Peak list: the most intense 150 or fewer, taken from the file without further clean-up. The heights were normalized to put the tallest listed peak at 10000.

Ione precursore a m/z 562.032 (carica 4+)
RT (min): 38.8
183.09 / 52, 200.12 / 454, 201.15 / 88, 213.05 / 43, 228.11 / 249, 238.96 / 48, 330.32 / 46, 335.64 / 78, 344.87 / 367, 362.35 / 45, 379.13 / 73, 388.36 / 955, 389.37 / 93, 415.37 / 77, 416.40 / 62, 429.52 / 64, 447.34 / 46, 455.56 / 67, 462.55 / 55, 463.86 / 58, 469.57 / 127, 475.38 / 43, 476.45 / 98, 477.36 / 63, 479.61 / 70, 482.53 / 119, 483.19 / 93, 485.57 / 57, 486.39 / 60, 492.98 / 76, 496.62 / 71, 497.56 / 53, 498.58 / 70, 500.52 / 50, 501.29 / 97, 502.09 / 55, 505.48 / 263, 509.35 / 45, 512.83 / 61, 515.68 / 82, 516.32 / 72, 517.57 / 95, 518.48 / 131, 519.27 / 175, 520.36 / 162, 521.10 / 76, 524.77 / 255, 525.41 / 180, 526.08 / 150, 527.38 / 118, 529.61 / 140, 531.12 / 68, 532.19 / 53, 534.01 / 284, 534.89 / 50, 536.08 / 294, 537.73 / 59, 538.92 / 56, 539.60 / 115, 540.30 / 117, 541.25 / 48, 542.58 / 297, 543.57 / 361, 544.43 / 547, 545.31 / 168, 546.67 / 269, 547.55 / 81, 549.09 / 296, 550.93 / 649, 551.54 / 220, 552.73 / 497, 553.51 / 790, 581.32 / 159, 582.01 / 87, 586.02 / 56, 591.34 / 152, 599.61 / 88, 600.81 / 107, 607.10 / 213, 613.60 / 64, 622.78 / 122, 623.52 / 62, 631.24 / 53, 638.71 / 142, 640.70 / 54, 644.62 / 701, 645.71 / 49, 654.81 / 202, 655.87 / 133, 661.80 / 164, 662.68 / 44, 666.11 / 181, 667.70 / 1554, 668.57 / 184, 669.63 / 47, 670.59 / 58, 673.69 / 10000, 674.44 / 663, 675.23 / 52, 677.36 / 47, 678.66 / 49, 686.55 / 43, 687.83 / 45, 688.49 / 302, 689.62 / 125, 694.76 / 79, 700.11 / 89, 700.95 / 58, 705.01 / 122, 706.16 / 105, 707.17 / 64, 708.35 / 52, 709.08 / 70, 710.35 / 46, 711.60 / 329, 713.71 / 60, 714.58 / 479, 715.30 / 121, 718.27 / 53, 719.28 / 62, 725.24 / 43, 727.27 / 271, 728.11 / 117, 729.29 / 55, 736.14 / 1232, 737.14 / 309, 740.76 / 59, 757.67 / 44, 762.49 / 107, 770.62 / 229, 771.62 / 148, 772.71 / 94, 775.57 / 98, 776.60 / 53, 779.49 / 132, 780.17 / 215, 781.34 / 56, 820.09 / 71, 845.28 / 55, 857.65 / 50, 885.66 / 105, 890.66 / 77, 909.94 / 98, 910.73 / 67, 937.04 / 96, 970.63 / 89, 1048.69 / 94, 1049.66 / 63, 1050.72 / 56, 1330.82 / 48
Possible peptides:
  NISIEKDHFIGTDSPDNSKK: 99%
Molecular formula: C96H153N27O35
Intensity explained: 49%
Backbone bonds with an ion: 6 of 19
Source protein: Ig-like domain (Group 3) (SAMN02745229_03264, A0A1M6C3D4)
Location: 286-305
Species: Butyrivibrio fibrisolvens
Precursor neutral mass: 2244.099 Da
Order not fixed by the main ion series: N1-I2, I4-H8, F9-I10, G11-D13, P15-K20
Peak assignments: y18+++ = 673.69, y18-H2O+++ or y18-NH3+++ = 667.70, b13++ = 736.14, y7++ = 388.36, y17+++ = 644.62, y13-H2O++ = 714.58, a2 = 200.12, y6 = 688.49, y10++ = 524.77, b2 = 228.11, y12++ = 654.81, y6 isotope = 689.62

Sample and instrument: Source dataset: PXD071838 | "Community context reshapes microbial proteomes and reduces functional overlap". Pellets sonicated, supernatant proteins enriched with StrataClean beads; SDS-PAGE lanes cut and in-gel digested (pairwise pellets: S-Trap plus basic pH RP fractionation). C18 nanoLC 100 min gradient, CID on LTQ Orbitrap, Orbitrap Velos Pro or Orbitrap Elite. The digesting enzyme was trypsin. Fragmentation: CID. Low-resolution MS/MS; allow 0.5 m/z on fragment masses.